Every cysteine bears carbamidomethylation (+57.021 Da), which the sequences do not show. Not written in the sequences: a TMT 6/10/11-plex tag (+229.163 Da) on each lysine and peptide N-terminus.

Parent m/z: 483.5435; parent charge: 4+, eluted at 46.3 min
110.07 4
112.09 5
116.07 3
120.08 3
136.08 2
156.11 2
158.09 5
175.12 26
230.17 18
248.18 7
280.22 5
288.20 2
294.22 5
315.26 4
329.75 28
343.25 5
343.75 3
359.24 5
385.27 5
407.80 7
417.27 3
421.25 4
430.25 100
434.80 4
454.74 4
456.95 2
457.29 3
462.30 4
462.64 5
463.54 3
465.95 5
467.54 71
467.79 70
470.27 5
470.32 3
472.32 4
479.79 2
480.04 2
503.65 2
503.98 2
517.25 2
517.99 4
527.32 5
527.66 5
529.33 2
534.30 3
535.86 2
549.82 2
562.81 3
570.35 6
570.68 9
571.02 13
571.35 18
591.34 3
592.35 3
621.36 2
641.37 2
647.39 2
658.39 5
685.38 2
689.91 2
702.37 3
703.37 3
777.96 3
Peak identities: y1 (175.12), y2 (288.20), y3 (359.24), y4 (472.32), y6 (658.39), y10++ (549.82), b1++ (294.22), b2++ (343.75), b3++ (417.27), y1-NH3 (158.09), b10-H2O++ (777.96), prec-CH4SO++++ (467.54), R-NH3 immonium (112.09), whole tag (230.17), prec-CH4SO++++ isotope (467.79)
Best match: KVM(ox)VANRGEIAIR - 0.90
Chemical formula: C78[13C]8H153N23[15N]2O22S
Calculated mass: 1930.1552 Da
Precursor error: -5.3 ppm
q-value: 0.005
Precursor neutral mass: 1930.145 Da
Order not fixed by the main ion series: V4-R7, G8-E9

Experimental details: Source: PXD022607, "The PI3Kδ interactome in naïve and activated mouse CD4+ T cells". The analysed material came from Mus musculus. Conditions of this sample: material: CD4+ T cell blasts; extract: streptavidin affinity purification; mixed: p110δ-AviTag vs control pull-down, unstimulated vs TCR-stimulated. Protein digestion was performed with trypsin. The fragmentation method was HCD, and the measurements were made on Q Exactive Plus.